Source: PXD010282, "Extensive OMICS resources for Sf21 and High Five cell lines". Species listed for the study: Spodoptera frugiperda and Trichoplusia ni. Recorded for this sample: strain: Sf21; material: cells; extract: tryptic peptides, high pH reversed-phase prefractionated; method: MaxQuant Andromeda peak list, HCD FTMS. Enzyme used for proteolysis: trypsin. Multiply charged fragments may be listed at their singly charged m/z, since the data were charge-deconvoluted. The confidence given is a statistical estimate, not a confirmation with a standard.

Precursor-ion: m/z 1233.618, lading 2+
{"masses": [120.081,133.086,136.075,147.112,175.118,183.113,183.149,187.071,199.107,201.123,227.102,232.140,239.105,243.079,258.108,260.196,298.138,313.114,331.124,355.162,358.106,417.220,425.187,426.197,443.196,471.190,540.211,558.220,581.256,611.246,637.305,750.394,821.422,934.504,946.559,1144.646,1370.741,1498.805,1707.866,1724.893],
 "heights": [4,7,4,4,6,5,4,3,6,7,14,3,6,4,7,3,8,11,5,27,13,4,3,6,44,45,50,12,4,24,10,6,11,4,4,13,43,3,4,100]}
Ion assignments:
y1	175.118
y2	232.140
y4	417.220
y6	637.305
y7	750.394
y8	821.422
y9	934.504
y11	1144.646
y13	1370.741
y14	1498.805
y16	1724.893
b2	243.079
b3	358.106
b4	471.190
b5	558.220
y16-NH3	1707.866
b5-H2O	540.211
b6-H2O	611.246
a4	443.196
internal-IS-H2O	183.113
internal-PE-CO	199.107
internal-IS	201.123
internal-PE	227.102
internal-EQ	258.108
internal-PEQ	355.162
internal-PEQPE	581.256
imm Y	136.075
Top candidate: C[+39.9949]VDISAIPEQPEPLLALGYANGR - 75%
Neutral mass: 2465.221 Da